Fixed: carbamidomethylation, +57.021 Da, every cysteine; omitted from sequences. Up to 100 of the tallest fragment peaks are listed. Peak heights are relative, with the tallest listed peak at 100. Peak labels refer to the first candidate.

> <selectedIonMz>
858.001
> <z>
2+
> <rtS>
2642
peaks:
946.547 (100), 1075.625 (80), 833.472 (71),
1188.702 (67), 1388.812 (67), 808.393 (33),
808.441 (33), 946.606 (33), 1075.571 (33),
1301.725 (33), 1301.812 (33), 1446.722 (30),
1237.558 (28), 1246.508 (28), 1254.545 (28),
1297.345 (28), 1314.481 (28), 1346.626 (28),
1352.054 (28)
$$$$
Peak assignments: 833.472 y7 | 946.547 y8 | 1075.625 y9 | 1188.702 y10 | 1388.812 y12
Candidate peptides: {"NVLSLLELPTIDFIK": 0.90}
Modifications: none
Molecular formula: C81H135N17O23
Order not shown by the fragments: N1-L3, S4-L5, P9-K15

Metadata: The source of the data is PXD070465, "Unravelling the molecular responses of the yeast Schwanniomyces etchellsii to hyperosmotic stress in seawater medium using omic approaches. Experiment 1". Sample conditions: organism: Schwanniomyces etchellsii; strain: CECT 11406; material: yeast cells. Proteolytic enzyme: trypsin. The mass spectrometer was TripleTOF 6600+.